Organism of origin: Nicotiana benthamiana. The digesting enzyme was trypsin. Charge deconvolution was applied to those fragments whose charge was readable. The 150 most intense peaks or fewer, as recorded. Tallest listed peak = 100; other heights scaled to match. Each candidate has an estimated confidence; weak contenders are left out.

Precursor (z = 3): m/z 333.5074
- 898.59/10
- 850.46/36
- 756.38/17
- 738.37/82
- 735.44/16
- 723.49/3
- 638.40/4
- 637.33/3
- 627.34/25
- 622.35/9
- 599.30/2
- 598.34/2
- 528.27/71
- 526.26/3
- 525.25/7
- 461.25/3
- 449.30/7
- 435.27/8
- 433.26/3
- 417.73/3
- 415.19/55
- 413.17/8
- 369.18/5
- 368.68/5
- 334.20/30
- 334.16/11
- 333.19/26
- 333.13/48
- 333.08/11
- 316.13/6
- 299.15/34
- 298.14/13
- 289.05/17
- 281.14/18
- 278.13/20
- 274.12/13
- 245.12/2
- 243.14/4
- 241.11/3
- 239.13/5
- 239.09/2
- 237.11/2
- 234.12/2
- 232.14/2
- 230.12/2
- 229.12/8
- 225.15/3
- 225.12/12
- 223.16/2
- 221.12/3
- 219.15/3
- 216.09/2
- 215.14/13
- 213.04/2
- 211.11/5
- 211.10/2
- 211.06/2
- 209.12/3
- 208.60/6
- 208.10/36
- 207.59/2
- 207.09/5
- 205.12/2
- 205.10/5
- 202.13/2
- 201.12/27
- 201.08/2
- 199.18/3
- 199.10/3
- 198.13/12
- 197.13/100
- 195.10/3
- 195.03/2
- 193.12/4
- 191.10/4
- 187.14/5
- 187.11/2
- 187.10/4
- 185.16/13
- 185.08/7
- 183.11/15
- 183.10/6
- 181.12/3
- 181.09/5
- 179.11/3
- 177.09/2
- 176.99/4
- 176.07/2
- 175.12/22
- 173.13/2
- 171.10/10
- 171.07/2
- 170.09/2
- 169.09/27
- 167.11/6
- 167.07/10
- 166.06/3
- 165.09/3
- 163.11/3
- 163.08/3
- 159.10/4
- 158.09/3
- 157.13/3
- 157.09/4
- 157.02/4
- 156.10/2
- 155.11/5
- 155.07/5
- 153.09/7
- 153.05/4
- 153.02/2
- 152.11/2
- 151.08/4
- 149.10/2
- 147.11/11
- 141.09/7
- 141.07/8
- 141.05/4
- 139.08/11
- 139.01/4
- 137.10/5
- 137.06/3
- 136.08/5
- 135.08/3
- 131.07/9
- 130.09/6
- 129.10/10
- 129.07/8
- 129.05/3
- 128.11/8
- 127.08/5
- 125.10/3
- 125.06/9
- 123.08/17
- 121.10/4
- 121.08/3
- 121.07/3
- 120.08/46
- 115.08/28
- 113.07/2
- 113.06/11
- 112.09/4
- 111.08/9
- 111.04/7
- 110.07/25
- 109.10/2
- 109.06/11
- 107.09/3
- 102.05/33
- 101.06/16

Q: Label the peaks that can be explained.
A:
ion	m/z
y1 +R	175.12
y2 +C	278.13
y3 +H	415.19
y3(2+)	208.10
y4 +I	528.27
y5 +V	627.34
y6 +E	756.38
b2 +EL	243.14
y1-NH3	158.09
y6-H2O	738.37
b2-H2O	225.12
a1	102.05
a2	215.14
Imm-H	110.07
Imm-R-NH3	112.09
y3(2+) M+1	208.60

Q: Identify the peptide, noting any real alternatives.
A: ELEVIHCR
Match confidence: 99%